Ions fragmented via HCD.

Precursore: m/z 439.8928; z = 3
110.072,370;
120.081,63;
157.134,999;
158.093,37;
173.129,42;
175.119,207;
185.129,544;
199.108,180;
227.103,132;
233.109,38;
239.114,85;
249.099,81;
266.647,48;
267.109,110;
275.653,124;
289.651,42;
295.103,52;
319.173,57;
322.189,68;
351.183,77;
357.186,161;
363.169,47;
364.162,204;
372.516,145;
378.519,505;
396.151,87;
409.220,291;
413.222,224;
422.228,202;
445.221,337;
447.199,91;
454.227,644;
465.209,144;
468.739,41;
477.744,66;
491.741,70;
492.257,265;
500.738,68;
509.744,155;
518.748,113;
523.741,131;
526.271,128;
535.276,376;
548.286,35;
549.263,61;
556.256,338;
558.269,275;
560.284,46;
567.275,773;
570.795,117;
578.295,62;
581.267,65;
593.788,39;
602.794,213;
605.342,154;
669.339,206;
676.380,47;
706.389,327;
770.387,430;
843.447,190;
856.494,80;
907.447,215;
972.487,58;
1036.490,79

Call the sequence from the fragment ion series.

The neutral mass calculated from the precursor m/z 439.8928 and charge 3+ is 1316.657 Da.

y ions: C-terminus first, starting mass water plus a proton (19.018):
y1 175.119: +156.101 = R
y2 322.189: +147.070 = F
y3 409.220: +87.031 = S
y4 556.256: +147.036 = M(+15.99)
y5 669.339: +113.083 = L/I
y6 770.387: +101.048 = T
y7 907.447: +137.060 = H
y8 1036.490: +129.043 = E
MH+ minus the last y ion: 281.17 = a gap of unknown composition

Take a proton (1.007) as the start and read the b series from the N-terminus:
b2 185.129: +184.122 = a gap that may be A + L/I (this step gives no order)
b ion 548.286: +363.157 = a gap of unknown composition

From b 185.129, y 1036.490 and the neutral mass: 97.05 = P

Result: {184.122}PEHTLM[Oxidation]SFR, incomplete where a mass is shown. Read L as L or I.

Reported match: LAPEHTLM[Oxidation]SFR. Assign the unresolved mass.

Gap 184.122 -> LA (184.121)
Calculated mass 1316.655 Da; observed 1316.657 Da.

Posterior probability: 0.99
Peak labels: 110.072 H immonium | 120.081 F immonium | 157.134 a2 | 158.093 y1-NH3 | 175.119 y1 | 185.129 b2 | 199.108 PE-CO internal | 227.103 PE internal | 239.114 HT internal | 249.099 EH-H2O internal | 267.109 EH internal | 322.189 y2 | 364.162 PEH internal | 378.519 y9+++ | 409.220 y3 | 422.228 y7-CH4SO++ | 445.221 y7-H2O++ | 454.227 y7++ | 465.209 PEHT internal | 492.257 y4-CH4SO | 509.744 y8-H2O++ | 518.748 y8++ | 535.276 y9-CH4SO++ | 548.286 b5 | 556.256 y4 | 558.269 y9-H2O++ | 567.275 y9++ | 570.795 y10-CH4SO++ | 578.295 PEHTL internal | 593.788 y10-H2O++ | 602.794 y10++ | 605.342 y5-CH4SO | 669.339 y5 | 706.389 y6-CH4SO | 770.387 y6 | 843.447 y7-CH4SO | 907.447 y7 | 972.487 y8-CH4SO | 1036.490 y8